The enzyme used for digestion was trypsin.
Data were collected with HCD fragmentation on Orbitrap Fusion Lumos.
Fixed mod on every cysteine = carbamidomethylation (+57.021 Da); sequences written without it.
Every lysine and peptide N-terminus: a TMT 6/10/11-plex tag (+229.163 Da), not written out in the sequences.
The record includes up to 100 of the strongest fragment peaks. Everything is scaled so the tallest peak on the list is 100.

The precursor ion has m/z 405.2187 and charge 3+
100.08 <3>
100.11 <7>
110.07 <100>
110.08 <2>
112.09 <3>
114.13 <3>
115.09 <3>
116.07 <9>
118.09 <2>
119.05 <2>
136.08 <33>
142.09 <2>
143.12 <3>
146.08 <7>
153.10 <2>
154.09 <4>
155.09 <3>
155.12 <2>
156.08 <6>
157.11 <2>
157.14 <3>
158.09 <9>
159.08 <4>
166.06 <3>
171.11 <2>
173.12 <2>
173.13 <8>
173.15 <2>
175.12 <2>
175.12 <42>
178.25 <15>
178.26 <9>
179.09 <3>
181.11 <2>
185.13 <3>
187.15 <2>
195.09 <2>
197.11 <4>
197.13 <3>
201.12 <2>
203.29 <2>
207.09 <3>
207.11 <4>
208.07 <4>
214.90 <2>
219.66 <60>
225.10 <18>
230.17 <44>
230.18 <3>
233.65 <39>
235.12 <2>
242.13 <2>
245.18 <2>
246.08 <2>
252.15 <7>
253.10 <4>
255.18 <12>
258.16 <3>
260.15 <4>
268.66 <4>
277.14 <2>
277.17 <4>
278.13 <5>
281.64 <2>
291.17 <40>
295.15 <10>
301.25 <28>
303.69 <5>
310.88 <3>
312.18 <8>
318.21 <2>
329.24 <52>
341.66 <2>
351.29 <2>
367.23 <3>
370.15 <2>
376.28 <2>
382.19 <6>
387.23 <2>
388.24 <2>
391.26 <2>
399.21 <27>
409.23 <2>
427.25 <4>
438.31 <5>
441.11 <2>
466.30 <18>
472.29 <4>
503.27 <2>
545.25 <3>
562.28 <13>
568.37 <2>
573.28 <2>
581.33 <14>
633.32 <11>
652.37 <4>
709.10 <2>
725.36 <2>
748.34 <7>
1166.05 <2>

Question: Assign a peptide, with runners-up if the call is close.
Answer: {"VHN(+0.98)AYSHR": "99%"}

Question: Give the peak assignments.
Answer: 175.12 is y(1), 312.18 is y(2), 399.21 is y(3), 562.28 is y(4), 281.64 is y(4)++, 633.32 is y(5), 748.34 is y(6), 329.24 is b(1), 466.30 is b(2), 233.65 is b(2)++, 581.33 is b(3), 291.17 is b(3)++, 652.37 is b(4), 157.11 is y(1)-H2O, 158.09 is y(1)-NH3, 295.15 is y(2)-NH3, 382.19 is y(3)-NH3, 545.25 is y(4)-NH3, 301.25 is a(1), 438.31 is a(2), 197.11 is internal-SH-CO, 207.09 is internal-SH-H2O, 225.10 is internal-SH, 253.10 is internal-HN(+0.98), 110.07 is imm(H), 112.09 is imm(R-NH3), 136.08 is imm(Y), 230.17 is tag ion

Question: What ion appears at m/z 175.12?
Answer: m/z 175.12: y(1), the last residue (R), charge 1+.